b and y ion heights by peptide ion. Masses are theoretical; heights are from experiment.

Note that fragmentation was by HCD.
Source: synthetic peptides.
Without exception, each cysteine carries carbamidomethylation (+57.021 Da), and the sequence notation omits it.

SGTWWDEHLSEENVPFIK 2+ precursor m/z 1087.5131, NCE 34
147.113 25 y1
246.108 9 b3
260.197 37 y2
407.265 9 y3
432.188 5 b4
504.318 100 y4
600.259 4 b10^2
733.294 4 b6
975.515 4 y8
999.396 18 b8
1062.547 16 y9
1112.480 18 b9
1175.631 9 y10
1199.512 6 b10
1312.690 6 y11
1328.554 6 b11
1457.597 11 b12
1556.759 4 y13
1571.640 16 b13
1670.708 13 b14

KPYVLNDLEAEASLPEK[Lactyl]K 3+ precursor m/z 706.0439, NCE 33
147.113 6 y1
195.113 1 b3^2
226.155 4 b2
287.166 5 y4^2
347.229 36 y2
389.218 3 b3
415.724 4 b7^2
476.271 5 y3
488.287 10 b4
536.787 4 b9^2
572.306 3 b10^2
573.324 100 y4
601.371 6 b5
672.346 1 b12^2
686.408 14 y5
715.414 3 b6
773.440 23 y6
830.441 29 b7
844.477 21 y7
943.525 16 b8
973.520 9 y8
1044.557 11 y9
1072.567 20 b9
1143.604 12 b10
1173.600 3 y10
1272.647 5 b11
1343.684 1 b12
1430.716 1 b13

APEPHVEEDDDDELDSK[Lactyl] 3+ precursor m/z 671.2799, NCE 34
110.071 20 y1^2
169.097 56 b2
298.140 22 b3
532.251 26 b5
631.320 24 b6
740.794 16 y12^2
778.346 14 y6
809.324 42 y13^2
857.850 100 y14^2
922.371 13 y15^2
970.898 21 y16^2
1008.400 12 y8
1381.513 47 y11
1480.581 39 y12

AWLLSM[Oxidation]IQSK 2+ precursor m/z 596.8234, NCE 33
147.113 34 y1
234.145 9 y2
258.124 100 b2
362.203 10 y3
371.208 18 b3
411.723 4 y7^2
475.287 6 y4
622.323 9 y5
709.355 47 y6
822.439 40 y7
935.523 37 y8

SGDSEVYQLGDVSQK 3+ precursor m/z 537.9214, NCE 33
145.061 10 b2
147.113 11 y1
181.605 6 y3^2
260.088 11 b3
275.171 8 y2
347.120 6 b4
362.203 35 y3
373.706 2 y7^2
461.272 29 y4
476.162 27 b5
519.267 5 y9^2
575.231 35 b6
576.299 12 y5
633.320 100 y6
633.322 100 y11^2
738.294 13 b7
746.404 57 y7
866.353 5 b8
874.463 11 y8
1037.526 6 y9

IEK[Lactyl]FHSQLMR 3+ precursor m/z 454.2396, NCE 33
175.119 51 y1
243.134 9 b2
306.159 13 y2
386.200 43 y6^2
419.243 14 y3
459.734 12 y7^2
547.302 23 y4
559.792 22 y8^2
624.314 17 y9^2
634.334 100 y5
771.393 71 y6
918.461 51 y7
942.468 3 b7

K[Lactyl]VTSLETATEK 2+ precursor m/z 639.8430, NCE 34
147.113 4 y1
276.155 1 y2
300.192 4 b2
377.203 2 y3
401.239 8 b3
448.240 1 y4
539.785 1 y10^2
549.288 3 y5
678.330 1 y6
791.415 2 y7
878.447 3 y8
979.494 14 y9
1003.531 10 b9
1078.563 100 y10

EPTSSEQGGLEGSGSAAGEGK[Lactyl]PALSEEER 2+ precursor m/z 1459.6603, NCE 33
175.119 9 y1
304.162 12 y2
433.204 8 y3
502.214 4 b5
562.247 4 y4
631.257 4 b6
649.279 24 y5
762.363 10 y6
833.400 5 y7
930.453 100 y8
986.443 4 b10
1130.569 10 y9
1187.590 19 y10
1316.633 6 y11
1373.654 15 y12
1444.691 13 y13
1602.761 5 y15
1659.782 11 y16
1746.814 4 y17
1803.836 10 y18

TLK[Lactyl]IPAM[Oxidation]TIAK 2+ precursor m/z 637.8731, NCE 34
147.113 7 y1
215.139 12 b2
218.150 3 y2
331.234 2 y3
374.207 4 y7^2
415.255 57 b3
422.236 1 b7^2
432.282 4 y4
528.339 2 b4
579.317 3 y5
650.354 2 y6
747.407 100 y7
843.464 2 b7
860.491 25 y8
1060.607 13 y9

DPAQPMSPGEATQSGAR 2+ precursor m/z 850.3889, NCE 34
175.119 12 y1
213.087 19 b2
246.156 1 y2
284.124 26 b3
303.178 1 y3
390.210 2 y4
412.183 17 b4
487.239 3 y10^2
518.268 1 y5
530.755 2 y11^2
619.316 2 y6
644.801 3 y13^2
690.353 7 y7
819.396 2 y8
876.417 3 y9
973.470 36 y10
1060.502 15 y11
1191.542 7 y12
1288.595 100 y13
1416.654 3 y14
1487.691 3 y15

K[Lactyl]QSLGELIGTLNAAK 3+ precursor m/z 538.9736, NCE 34
147.113 6 y1
218.150 10 y2
265.153 1 b4^2
289.187 9 y3
309.184 1 y6^2
329.182 21 b2
358.185 1 b6^2
394.237 1 y8^2
403.230 14 y4
414.727 1 b7^2
416.214 8 b3
516.314 10 y5
529.298 5 b4
586.320 5 b5
617.362 15 y6
674.383 100 y7
715.362 31 b6
787.467 21 y8
828.446 15 b7
900.551 2 y9

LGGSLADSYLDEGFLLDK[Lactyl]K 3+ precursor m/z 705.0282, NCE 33
147.113 25 y1
171.113 10 b2
228.134 16 b3
315.166 18 b4
347.229 100 y2
428.250 10 b5
462.256 62 y3
499.287 5 b6
575.340 91 y4
614.314 11 b7
688.424 63 y5
701.346 9 b8
835.492 18 y6
864.410 13 b9
892.514 37 y7
1021.556 17 y8
1092.521 12 b11
1136.583 30 y9
1249.667 7 y10
1278.585 9 b13

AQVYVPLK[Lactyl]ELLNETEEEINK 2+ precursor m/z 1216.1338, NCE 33
147.113 4 y1
200.103 78 b2
261.156 14 y2
299.171 100 b3
374.240 4 y3
462.235 29 b4
503.282 7 y4
561.303 7 b5
632.325 6 y5
761.368 3 y6
862.415 11 y7
935.986 2 y15^2
991.458 7 y8
1105.501 14 y9
1218.585 8 y10
1331.669 5 y11
1460.712 6 y12
1660.828 2 y13
1870.964 14 y15

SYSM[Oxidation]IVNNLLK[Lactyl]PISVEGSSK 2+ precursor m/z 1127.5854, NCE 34
147.113 18 y1
338.135 18 b3
378.198 15 y4
485.170 16 b4
507.241 18 y5
693.341 23 y7
903.478 100 y9
1103.594 36 y10